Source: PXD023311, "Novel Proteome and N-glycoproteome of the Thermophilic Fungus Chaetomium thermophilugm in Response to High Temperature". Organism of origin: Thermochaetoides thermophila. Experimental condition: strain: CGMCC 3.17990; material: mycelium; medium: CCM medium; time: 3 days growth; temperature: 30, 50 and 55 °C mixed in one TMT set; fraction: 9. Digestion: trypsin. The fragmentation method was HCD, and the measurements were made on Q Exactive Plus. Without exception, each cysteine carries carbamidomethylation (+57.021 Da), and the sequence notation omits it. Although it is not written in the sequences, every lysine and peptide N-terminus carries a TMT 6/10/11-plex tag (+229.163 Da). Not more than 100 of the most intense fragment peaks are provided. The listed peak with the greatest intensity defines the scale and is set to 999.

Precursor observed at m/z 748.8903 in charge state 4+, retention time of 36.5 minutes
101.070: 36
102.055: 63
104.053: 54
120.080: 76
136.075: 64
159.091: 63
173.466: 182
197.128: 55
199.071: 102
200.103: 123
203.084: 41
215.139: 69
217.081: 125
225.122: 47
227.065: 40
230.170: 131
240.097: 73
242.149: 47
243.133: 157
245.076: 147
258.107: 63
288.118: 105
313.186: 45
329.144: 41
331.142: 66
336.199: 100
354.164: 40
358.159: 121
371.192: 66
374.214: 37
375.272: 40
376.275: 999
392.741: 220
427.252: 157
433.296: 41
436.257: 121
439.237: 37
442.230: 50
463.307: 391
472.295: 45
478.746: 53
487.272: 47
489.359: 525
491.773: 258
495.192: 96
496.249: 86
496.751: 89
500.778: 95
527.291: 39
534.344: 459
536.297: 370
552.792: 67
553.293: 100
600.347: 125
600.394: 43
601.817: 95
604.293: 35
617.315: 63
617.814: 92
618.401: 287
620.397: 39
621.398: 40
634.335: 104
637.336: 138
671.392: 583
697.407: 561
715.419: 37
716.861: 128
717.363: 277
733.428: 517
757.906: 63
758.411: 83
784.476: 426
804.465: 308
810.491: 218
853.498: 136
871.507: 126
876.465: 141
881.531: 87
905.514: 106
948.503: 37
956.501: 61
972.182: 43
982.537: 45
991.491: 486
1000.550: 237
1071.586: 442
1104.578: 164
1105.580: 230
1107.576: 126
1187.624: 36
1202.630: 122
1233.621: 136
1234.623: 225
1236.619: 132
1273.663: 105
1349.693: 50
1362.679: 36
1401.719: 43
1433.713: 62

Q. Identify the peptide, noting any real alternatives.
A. IEQALSEAMAQLEIEDSTADELK (high)

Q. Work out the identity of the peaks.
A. 101.070 (imm(Q)) | 102.055 (imm(E)) | 104.053 (imm(M)) | 230.170 (cleaved tag) | 288.118 (internal SEA) | 313.186 (internal QAL) | 329.144 (internal EQA) | 331.142 (internal MAQ) | 358.159 (internal IED) | 371.192 (internal QLE) | 376.275 (y1+) | 442.230 (internal EQAL) | 472.295 (b2+) | 489.359 (y2+) | 600.394 (y3-H2O+) | 618.401 (y3+) | 671.392 (b4+) | 715.419 (y4-H2O+) | 733.428 (y4+) | 784.476 (b5+) | 804.465 (y5+) | 853.498 (b6-H2O+) | 871.507 (b6+) | 905.514 (y6+) | 982.537 (b7-H2O+) | 1000.550 (b7+) | 1071.586 (b8+) | 1107.576 (y8+) | 1202.630 (b9+) | 1236.619 (y9+) | 1273.663 (b10+) | 1349.693 (y10+) | 1401.719 (b11+)

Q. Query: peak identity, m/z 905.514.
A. The signal at m/z 905.514 corresponds to y6+, namely the last 6 residues (TADELK), charge 1+.

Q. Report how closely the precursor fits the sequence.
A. Error -1.4 ppm vs. calculated m/z 748.8914.

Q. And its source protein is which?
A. Ribosome-associated molecular chaperone SSB1 (SSB1, G0SCU5, Chaetomium thermophilum), residues 575 to 597.